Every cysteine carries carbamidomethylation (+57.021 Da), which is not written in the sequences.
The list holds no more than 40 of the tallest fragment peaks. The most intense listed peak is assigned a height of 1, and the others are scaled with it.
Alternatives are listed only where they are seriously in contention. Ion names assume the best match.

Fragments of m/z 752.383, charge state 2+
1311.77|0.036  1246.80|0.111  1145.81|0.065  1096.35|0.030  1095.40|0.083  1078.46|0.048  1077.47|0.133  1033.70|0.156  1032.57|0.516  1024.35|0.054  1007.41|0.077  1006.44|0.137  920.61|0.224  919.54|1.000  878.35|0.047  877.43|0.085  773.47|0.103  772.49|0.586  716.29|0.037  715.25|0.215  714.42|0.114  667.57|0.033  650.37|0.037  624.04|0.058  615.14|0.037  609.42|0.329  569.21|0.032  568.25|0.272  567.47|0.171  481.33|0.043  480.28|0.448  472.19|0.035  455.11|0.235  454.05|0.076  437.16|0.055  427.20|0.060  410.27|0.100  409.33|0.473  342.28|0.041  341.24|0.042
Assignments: 409.33 -> y3, 480.28 -> y4, 609.42 -> y5, 772.49 -> y6, 919.54 -> y7, 1032.57 -> y8, 1145.81 -> y9, 1246.80 -> y10, 624.04 -> y10++, 472.19 -> b4, 341.24 -> b3-H2O, 567.47 -> b5-H2O, 568.25 -> b5-NH3, 714.42 -> b6-H2O, 877.43 -> b7-H2O, 1006.44 -> b8-H2O, 1077.47 -> b9-H2O, 1311.77 -> b11-H2O, 410.27 -> y3 isotope, 481.33 -> y4 isotope, 569.21 -> b5-NH3 isotope, 773.47 -> y6 isotope, 878.35 -> b7-H2O isotope, 920.61 -> y7 isotope, 1007.41 -> b8-H2O isotope, 1033.70 -> y8 isotope, 1078.46 -> b9-H2O isotope
Peptide call: QETIIFYEAPHR (very high, 99%)
Theoretical neutral mass: 1502.7518 Da; Explained intensity: 85%; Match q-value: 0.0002; Species: Bacillus subtilis; Precursor neutral mass: 1502.751 Da; Order not shown by the fragments: Q1-E2, P10-R12

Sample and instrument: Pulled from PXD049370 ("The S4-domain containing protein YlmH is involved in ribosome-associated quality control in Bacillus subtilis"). This sample is of Bacillus subtilis subsp. subtilis str. 168 origin. Conditions of this sample: strain: 168; material: cells; medium: LB; extract: anti-FLAG affinity pull-down, in-gel tryptic digest. Proteolytic enzyme: trypsin. Instrument used: Q Exactive Plus. Expect fragment mass errors of up to 0.5 m/z.